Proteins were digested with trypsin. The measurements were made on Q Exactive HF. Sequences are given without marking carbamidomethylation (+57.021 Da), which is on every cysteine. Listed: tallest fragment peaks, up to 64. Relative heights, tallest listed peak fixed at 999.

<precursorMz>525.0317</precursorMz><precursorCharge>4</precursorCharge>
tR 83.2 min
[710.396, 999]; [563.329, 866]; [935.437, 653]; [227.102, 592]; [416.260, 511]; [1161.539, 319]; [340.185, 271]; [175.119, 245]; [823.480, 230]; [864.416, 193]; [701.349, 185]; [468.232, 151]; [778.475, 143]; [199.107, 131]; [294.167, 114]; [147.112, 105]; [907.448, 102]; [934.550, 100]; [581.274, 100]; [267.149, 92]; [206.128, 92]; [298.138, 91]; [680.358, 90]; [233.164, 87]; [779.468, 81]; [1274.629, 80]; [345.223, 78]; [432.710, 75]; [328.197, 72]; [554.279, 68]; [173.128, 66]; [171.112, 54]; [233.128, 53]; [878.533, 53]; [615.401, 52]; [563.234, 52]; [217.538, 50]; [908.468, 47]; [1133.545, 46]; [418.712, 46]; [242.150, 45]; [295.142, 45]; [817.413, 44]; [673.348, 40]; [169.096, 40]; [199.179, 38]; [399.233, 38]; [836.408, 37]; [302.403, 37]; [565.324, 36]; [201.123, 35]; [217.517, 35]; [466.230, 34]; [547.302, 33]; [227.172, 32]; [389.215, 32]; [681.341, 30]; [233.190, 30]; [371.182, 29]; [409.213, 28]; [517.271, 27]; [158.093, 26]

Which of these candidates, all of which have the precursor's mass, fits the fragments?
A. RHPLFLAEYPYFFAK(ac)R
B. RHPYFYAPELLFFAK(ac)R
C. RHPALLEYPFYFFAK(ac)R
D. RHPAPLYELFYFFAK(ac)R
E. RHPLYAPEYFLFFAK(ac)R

Candidate B. Count of matched b and y ions: 6 for A, 15 for B, 6 for C, 6 for D and 9 for E.

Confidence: fairly confident
Fragment matches:
158.093 y1-NH3
169.096 int(AP)
175.119 y1
199.107 int(PE-CO)
227.102 int(PE)
242.150 int(AK(ac))
267.149 int(FF-CO)
294.167 b2
295.142 int(FF)
298.138 int(APE)
328.197 y2-NH3
340.185 int(PEL)
345.223 y2
389.215 int(FAK(ac))
399.233 y3-NH3
416.260 y3
432.710 b6++
468.232 b7++
554.279 b4
563.329 y4
581.274 b9++
701.349 b5
710.396 y5
823.480 y6
864.416 b6
1133.545 a9
1161.539 b9
1274.629 b10